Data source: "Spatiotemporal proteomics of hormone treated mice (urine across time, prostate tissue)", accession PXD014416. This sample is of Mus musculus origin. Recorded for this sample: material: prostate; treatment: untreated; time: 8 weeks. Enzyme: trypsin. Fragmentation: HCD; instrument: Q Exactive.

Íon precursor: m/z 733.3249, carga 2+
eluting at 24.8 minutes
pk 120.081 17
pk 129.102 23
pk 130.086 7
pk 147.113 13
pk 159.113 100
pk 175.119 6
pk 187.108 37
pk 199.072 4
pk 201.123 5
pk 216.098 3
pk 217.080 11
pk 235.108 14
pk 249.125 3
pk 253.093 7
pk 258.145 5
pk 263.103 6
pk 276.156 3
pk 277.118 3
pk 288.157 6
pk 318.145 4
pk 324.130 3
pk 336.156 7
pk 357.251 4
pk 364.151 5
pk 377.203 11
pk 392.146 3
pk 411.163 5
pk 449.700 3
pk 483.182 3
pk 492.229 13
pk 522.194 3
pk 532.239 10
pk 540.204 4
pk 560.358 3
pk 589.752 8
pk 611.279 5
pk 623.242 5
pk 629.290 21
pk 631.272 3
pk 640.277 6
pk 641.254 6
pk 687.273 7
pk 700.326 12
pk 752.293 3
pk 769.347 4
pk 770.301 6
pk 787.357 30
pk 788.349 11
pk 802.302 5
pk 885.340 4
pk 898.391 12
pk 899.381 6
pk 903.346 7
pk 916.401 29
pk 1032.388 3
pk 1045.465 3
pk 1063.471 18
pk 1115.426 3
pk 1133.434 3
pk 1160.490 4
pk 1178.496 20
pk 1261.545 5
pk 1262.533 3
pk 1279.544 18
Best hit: SVTN[+0.9840]FESAHDTEK
Estimated probability: 0.99
Modified residues: deamidation on N4 | Formula: C61H92N16O26 | Calculated mass: 1464.6369 Da | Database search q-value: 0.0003 | Protein: Protein-glutamine gamma-glutamyltransferase 4 (Tgm4, Q8BZH1) | Position in protein: 275-287 | Precursor neutral mass: 1464.635 Da | Order not fixed by the main ion series: S1-V2
Fragment matches: y1+ at 147.113; y2+ at 276.156; y3+ at 377.203; y4+ at 492.229; y5+ at 629.290; y6+ at 700.326; y7+ at 787.357; y8+ at 916.401; y9+ at 1063.471; y9++ at 532.239; y10+ at 1178.496; y10++ at 589.752; y11+ at 1279.544; y11++ at 640.277; b2+ at 187.108; b3+ at 288.157; y1-H2O+ at 129.102; y1-NH3+ at 130.086; y2-H2O+ at 258.145; y5-H2O+ at 611.279; y7-H2O+ at 769.347; y8-H2O+ at 898.391; y8-NH3+ at 899.381; y8-H2O++ at 449.700; y9-H2O+ at 1045.465; y10-H2O+ at 1160.490; y11-H2O+ at 1261.545; y11-H2O++ at 631.272; a2+ at 159.113; int. TN[+0.9840]-H2O at 199.072; int. VT at 201.123; int. TN[+0.9840] at 217.080; int. N[+0.9840]F-CO at 235.108; int. FE-CO at 249.125; int. HD at 253.093; int. N[+0.9840]F at 263.103; int. FE at 277.118; int. AHD at 324.130; int. TN[+0.9840]F at 364.151; int. N[+0.9840]FE at 392.146; int. SAHD at 411.163; int. HDTE at 483.182; imm. F at 120.081